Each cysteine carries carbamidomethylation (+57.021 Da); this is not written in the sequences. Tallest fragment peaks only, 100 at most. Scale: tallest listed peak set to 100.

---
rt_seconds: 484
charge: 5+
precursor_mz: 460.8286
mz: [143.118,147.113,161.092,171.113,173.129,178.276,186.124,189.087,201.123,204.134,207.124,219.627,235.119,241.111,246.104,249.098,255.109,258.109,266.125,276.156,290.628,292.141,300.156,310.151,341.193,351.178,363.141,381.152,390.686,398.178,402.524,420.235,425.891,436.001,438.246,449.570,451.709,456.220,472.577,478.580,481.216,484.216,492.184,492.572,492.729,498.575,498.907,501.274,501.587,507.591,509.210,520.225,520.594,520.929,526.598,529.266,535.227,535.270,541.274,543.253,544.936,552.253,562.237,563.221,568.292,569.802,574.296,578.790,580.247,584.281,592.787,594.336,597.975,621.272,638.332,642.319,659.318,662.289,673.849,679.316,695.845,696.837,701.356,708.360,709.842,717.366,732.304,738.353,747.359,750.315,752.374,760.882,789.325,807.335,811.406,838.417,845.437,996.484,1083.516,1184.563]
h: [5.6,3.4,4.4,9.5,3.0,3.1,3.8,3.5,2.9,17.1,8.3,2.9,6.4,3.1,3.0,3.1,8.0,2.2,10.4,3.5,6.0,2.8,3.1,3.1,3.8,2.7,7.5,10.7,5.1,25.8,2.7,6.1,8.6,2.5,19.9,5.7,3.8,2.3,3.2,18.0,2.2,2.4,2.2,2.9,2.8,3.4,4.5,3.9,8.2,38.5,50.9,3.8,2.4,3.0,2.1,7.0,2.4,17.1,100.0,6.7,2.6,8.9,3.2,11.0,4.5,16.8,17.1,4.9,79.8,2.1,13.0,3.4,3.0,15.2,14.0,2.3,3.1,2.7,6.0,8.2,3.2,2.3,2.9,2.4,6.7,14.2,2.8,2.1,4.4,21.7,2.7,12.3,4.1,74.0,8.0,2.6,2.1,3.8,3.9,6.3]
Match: HQDQAVTSSAHHRGGHGVPHGK (prob. 0.99)
Calculated monoisotopic mass: 2299.1067 Da
Matched intensity: 66%
Bonds covered: 17 of 21
Organism: Homo sapiens
Precursor neutral mass: 2299.107 Da
Order taken from the database: H1-Q2, G14-H16, G17-V18
Labelled peaks: 541.274 -> y16(3+); 580.247 -> b5; 509.210 -> b4; 507.591 -> y15(3+); 438.246 -> y4; 478.580 -> y14(3+); 204.134 -> y2; 574.296 -> y17(3+); 569.802 -> y11(2+); 717.366 -> y14(2+); 638.332 -> y12(2+); 760.882 -> y15(2+); 563.221 -> b5-17; 381.152 -> b3; 266.125 -> b2; 171.113 -> int AV; 552.253 -> a5; 425.891 -> y12(3+); 207.124 -> int PH-28; 679.316 -> b6; 811.406 -> y16(2+); 255.109 -> b4(2+); 363.141 -> b3-18; 235.119 -> int PH; 420.235 -> y4-18; 290.628 -> b5(2+); 673.849 -> y13(2+); 449.570 -> y13(3+); 143.118 -> int AV-28; 390.686 -> b7(2+); 161.092 -> int TS-28; 501.274 -> y10(2+); 186.124 -> y2-18; 341.193 -> y3; 189.087 -> int TS; 594.336 -> y6; 147.113 -> y1; 562.237 -> b5-18; 249.098 -> b2-17; 173.129 -> int VT-28; 246.104 -> b4-18(2+); 597.975 -> y18(3+); 201.123 -> int VT; 219.627 -> y4(2+); 292.141 -> int PHG; 662.289 -> b6-17; 752.374 -> y15-17(2+); 351.178 -> int GHGV; 708.360 -> y14-18(2+); 481.216 -> a4; 492.184 -> b4-17; 845.437 -> y9

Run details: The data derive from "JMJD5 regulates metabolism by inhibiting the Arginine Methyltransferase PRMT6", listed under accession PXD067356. The study covers Homo sapiens and Mus musculus. The sample: genotype: JMJD5 catalytically dead mutant. Digestion of the proteins employed trypsin. Measured on Orbitrap Fusion Lumos (HCD).